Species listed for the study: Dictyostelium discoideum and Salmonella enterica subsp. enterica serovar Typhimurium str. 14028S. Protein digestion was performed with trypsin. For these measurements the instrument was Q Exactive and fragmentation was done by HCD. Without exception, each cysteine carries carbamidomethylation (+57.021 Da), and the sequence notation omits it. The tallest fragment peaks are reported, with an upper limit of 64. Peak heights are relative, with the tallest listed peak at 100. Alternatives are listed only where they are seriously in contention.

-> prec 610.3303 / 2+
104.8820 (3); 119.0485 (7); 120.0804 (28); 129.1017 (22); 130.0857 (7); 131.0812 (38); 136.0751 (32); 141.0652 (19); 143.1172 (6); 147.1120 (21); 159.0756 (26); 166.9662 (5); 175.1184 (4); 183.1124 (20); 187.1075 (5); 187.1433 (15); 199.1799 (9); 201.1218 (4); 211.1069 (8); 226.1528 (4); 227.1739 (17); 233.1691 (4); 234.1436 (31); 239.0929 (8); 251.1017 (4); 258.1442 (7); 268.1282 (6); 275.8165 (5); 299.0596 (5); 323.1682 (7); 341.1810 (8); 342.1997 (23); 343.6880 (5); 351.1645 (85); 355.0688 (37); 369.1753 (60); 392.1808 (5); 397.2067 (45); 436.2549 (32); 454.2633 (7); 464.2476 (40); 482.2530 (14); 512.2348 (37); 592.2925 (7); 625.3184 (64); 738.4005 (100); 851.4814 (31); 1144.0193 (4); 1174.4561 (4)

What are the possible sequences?
#1 [-17.0265]-QVGTILLDYSK (confidence 0.99)

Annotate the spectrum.
129.1017 -> y1-H2O, 130.0857 -> y1-NH3, 131.0812 -> int. GT-CO, 136.0751 -> imm. Y, 141.0652 -> int. GT-H2O, 147.1120 -> y1, 159.0756 -> int. GT, 183.1124 -> a2, 199.1799 -> int. IL-CO, 211.1069 -> b2, 227.1739 -> int. IL, 234.1436 -> y2, 251.1017 -> b3-NH3, 258.1442 -> int. VGT, 268.1282 -> b3, 341.1810 -> a4, 342.1997 -> int. LLD, 351.1645 -> b4-H2O, 369.1753 -> b4, 392.1808 -> int. LDY, 397.2067 -> y3, 464.2476 -> b5-H2O, 512.2348 -> y4, 625.3184 -> y5, 738.4005 -> y6, 851.4814 -> y7

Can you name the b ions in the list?
b2, b3 and b4.

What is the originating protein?
Glucose-6-phosphate isomerase (gpi, Q5V9E9, Dictyostelium discoideum), residues 45 to 55.

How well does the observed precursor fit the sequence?
The expected m/z is 610.3321, making the error -2.9 ppm.

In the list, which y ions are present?
y1, y2, y3, y4, y5, y6 and y7.